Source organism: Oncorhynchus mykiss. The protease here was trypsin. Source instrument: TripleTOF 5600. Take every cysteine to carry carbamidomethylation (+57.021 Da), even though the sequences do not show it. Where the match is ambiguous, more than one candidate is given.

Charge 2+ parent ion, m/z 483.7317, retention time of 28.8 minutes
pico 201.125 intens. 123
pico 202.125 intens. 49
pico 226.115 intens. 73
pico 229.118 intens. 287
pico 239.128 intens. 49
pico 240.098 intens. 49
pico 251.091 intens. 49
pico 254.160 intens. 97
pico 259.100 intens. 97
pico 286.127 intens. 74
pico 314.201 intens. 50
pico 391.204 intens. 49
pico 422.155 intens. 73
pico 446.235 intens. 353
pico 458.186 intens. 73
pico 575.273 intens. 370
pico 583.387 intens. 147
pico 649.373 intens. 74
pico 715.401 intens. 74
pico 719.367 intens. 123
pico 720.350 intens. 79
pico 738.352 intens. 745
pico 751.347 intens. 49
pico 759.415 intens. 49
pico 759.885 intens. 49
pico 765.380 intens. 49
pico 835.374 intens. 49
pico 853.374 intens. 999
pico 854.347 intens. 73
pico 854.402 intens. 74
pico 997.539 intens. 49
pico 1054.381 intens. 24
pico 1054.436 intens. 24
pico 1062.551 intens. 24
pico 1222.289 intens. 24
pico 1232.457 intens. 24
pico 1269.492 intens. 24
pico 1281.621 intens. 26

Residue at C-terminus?
Arginine, R.

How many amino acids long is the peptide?
Residues: 8.

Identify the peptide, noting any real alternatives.
IDYEEAAR
Match probability: 98%

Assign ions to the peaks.
446.235  y4
575.273  y5
738.352  y6
853.374  y7
229.118  b2
835.374  y7-18
201.125  a2
422.155  int. YEE

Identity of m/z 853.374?
Peak m/z 853.374 -> y7: the last 7 residues (DYEEAAR), charge 1+.

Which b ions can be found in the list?
b2.

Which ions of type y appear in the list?
y4, y5, y6 and y7.